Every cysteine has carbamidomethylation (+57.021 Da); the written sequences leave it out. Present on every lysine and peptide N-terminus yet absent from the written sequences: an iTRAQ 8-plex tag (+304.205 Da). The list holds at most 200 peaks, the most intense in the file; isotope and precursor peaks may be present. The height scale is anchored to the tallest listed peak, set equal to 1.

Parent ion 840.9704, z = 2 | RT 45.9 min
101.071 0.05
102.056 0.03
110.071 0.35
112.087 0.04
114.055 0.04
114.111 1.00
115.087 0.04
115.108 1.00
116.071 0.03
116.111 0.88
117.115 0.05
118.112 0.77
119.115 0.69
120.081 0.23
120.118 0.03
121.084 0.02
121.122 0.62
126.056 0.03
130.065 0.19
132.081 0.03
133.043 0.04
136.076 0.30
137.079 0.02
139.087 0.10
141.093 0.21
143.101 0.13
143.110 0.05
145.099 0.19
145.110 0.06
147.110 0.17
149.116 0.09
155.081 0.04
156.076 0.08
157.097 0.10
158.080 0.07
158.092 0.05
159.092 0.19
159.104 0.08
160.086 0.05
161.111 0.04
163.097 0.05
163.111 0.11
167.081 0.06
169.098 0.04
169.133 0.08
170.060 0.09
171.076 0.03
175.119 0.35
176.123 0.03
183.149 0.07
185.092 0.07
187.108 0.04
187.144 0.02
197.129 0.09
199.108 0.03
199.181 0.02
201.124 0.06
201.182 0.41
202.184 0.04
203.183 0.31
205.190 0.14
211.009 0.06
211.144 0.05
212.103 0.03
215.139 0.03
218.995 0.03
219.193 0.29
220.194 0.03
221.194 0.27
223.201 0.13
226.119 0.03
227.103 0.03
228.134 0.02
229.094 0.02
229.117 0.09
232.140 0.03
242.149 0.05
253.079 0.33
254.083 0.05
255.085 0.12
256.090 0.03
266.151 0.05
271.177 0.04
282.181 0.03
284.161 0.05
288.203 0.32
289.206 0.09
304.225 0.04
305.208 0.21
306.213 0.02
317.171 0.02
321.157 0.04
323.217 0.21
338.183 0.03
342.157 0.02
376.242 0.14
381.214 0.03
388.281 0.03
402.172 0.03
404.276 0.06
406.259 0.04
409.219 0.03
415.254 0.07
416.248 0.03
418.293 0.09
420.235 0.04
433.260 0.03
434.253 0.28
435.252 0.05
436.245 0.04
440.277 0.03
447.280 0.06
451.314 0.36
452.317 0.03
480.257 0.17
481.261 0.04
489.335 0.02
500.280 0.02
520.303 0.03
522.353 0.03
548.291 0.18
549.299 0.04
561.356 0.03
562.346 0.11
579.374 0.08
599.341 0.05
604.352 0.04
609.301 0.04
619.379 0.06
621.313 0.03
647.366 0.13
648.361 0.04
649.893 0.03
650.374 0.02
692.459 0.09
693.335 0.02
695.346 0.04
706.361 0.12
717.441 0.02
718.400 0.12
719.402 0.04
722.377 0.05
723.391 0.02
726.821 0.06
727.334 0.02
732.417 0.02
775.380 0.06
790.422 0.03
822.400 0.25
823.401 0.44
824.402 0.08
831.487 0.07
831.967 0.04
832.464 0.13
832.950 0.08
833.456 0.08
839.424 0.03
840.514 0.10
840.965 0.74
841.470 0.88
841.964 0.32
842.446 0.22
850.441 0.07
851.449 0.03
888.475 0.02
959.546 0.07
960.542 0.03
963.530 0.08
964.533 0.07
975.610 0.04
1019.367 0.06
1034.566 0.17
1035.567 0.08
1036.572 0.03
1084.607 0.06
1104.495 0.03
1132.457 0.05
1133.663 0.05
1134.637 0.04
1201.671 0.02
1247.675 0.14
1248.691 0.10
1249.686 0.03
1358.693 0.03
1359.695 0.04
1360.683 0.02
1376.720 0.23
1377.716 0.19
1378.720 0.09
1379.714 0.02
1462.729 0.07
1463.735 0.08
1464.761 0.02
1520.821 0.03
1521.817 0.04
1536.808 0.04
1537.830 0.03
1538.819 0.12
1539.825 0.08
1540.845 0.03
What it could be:
1. ENVALQLEAAYR, probability 0.90
Modified residues: only the fixed ones
Calculated monoisotopic mass: 1679.9149 Da
Explained intensity: 45%
Bonds covered: 11 of 11
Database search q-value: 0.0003
Observed mass: 1679.926 Da
Interpreted peaks:
101.071	imm. Q
102.056	imm. E
112.087	imm. R-NH3
114.111	tag reporter
115.108	tag reporter
116.111	tag reporter
117.115	tag reporter
118.112	tag reporter
119.115	tag reporter
120.118	tag reporter
121.122	tag reporter
136.076	imm. Y
137.079	imm. Y 13C
158.092	y1-NH3
175.119	y1
176.123	y1 13C
321.157	y2-NH3
338.183	y2
406.259	a1
409.219	y3
434.253	b1
435.252	b1 13C
480.257	y4
481.261	y4 13C
520.303	a2
548.291	b2
549.299	b2 13C
609.301	y5
619.379	a3
647.366	b3
718.400	b4
719.402	b4 13C
722.377	y6
831.487	b5
831.967	prec-H2O++
840.965	prec++
841.470	prec++ 13C
841.964	prec++ 13C2
850.441	y7
851.449	y7 13C
959.546	b6
960.542	b6 13C
963.530	y8
964.533	y8 13C
1034.566	y9
1035.567	y9 13C
1036.572	y9 13C2
1201.671	b8
1247.675	y11

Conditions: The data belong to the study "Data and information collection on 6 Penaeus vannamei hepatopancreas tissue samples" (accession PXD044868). The sample was taken from Penaeus vannamei. Experimental condition: material: hepatopancreas; treatment: white spot syndrome virus infection; time: 12 h post infection. Protease used: trypsin. These spectra were measured on Q Exactive HF.